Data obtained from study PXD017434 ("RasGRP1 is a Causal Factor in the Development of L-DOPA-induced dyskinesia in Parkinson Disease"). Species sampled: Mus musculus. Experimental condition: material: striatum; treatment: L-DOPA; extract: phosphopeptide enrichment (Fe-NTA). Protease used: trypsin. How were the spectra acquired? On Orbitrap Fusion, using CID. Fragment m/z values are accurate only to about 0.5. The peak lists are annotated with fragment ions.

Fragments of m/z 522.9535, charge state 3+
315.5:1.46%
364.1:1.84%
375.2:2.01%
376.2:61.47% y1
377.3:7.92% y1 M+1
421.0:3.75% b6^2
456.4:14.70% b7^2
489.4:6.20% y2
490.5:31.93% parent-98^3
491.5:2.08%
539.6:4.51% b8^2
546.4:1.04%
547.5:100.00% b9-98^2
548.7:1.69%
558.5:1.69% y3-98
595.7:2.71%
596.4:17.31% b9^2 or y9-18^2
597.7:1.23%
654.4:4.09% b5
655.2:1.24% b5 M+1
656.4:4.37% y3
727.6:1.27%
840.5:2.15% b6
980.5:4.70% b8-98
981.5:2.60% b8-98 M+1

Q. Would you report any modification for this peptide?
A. Yes, it bears a TMT 6/10/11-plex tag on the N-terminus, phosphorylation on S8 and a TMT 6/10/11-plex tag on K10.

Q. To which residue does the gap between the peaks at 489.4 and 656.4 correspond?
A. The residue matching the gap of 167.0 is serine (S) with phosphorylation, residue mass 167.0.

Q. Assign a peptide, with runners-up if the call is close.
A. [+229.1629]-QPAGAWAS[+79.9663]IK[+229.1629]
Probability: 0.99
Other candidates: none

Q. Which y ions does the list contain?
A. y1, y2 and y3.

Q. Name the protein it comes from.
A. A-kinase anchor protein 5 (Akap5, D3YVF0), residues 72 to 81.